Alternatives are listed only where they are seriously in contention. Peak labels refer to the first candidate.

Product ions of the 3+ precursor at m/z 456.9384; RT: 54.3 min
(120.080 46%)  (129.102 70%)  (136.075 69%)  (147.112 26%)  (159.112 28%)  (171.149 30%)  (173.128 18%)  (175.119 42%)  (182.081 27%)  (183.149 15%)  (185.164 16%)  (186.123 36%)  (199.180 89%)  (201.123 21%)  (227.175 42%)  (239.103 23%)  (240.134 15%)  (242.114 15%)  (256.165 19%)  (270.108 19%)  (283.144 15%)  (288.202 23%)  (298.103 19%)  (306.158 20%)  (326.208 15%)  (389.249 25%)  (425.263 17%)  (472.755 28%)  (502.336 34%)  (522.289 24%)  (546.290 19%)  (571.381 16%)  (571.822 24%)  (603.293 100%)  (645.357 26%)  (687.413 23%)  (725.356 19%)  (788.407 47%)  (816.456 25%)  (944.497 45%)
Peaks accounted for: 175.119 (y1 +R); 306.158 (y2 +M); 603.293 (y5 +PAE); 788.407 (y7 +GK); 944.497 (y9 +GV); 472.755 (y9 2+); 522.289 (y10 2+ +V); 571.822 (y11 2+ +V); 227.175 (b2 +LI); 199.180 (a2); 256.165 (internal VVG)
Proposed sequence: LIVVGVGKPAEMR
Match probability: 99%
Molecular formula: C61H109N17O16S | Intensity explained: 39% | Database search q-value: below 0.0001 | Protein match: Neurobeachin-like protein 1 (NBEAL1, Q6ZS30) | Location: 2651-2663 | Order taken from the database: G5-V6, G7-K8, P9-E11

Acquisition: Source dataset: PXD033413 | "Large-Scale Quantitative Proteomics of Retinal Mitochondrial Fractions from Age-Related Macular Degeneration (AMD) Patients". Sample organism: Homo sapiens. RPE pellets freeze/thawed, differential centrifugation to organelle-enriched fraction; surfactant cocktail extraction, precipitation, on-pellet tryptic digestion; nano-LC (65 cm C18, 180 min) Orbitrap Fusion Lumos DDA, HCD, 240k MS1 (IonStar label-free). Peptides were generated by digestion with trypsin. What were the spectra measured on? Orbitrap Fusion Lumos.